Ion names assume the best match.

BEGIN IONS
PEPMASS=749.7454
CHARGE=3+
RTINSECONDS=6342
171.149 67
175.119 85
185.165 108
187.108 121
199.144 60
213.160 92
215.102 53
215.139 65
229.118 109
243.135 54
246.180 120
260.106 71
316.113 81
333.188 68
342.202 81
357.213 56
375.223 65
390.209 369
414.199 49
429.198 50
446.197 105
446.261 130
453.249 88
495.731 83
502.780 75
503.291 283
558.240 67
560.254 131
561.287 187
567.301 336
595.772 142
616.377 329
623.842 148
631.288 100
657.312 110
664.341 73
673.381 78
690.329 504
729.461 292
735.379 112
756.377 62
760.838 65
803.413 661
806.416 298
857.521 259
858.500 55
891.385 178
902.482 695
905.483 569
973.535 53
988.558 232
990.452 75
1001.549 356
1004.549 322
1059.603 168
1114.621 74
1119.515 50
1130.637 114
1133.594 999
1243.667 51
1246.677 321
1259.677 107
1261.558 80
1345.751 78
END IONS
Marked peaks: 171.149 = internal VV-CO | 185.165 = internal IV-CO | 187.108 = a2+ | 199.144 = internal VV | 213.160 = internal IV | 215.102 = b2+ | 215.139 = internal EI-CO | 229.118 = internal VE | 243.135 = internal EI | 246.180 = y2+ | 316.113 = internal EDA | 342.202 = internal VEI | 357.213 = y3-H2O+ | 375.223 = y3+ | 414.199 = b4+ | 429.198 = internal LEDA | 446.261 = y4+ | 453.249 = b9++ | 502.780 = b10++ | 561.287 = y5+ | 567.301 = b11++ | 623.842 = b12++ | 664.341 = b6+ | 673.381 = b13++ | 690.329 = y6+ | 735.379 = b7+ | 803.413 = y7+ | 806.416 = b8+ | 902.482 = y8+ | 905.483 = b9+ | 1001.549 = y9+ | 1004.549 = b10+ | 1133.594 = b11+ | 1243.667 = y11+ | 1246.677 = b12+ | 1345.751 = b13+
Sequence: DVAQLHAAVVEIVVLEDAEVK
ID confidence: 0.99
Other possibilities: none
Chemical formula: C100H167N25O33
Precursor error: -0.6 ppm
Order not fixed by the main ion series: D1-V2, A3-Q4, L5-H6, V20-K21
Likely co-fragmented peptide: M[+15.9949]KDLSANDVEAAMQIILGSAR (3+), giving 175.119 = y1+ | 333.188 = y3+ | 390.209 = y4+ | 503.291 = y5+ | 616.377 = y6+ | 729.461 = y7+ | 857.521 = y8+ | 891.385 = b8+ | 988.558 = y9+ | 990.452 = b9+ | 1059.603 = y10+ | 1130.637 = y11+ | 1259.677 = y12+

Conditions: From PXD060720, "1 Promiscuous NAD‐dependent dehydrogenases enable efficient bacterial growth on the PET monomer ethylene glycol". The specimen is from Paracoccus denitrificans SD1. The sample: material: cells. Proteolysis: trypsin. Data were collected with HCD fragmentation on Orbitrap Exploris 480.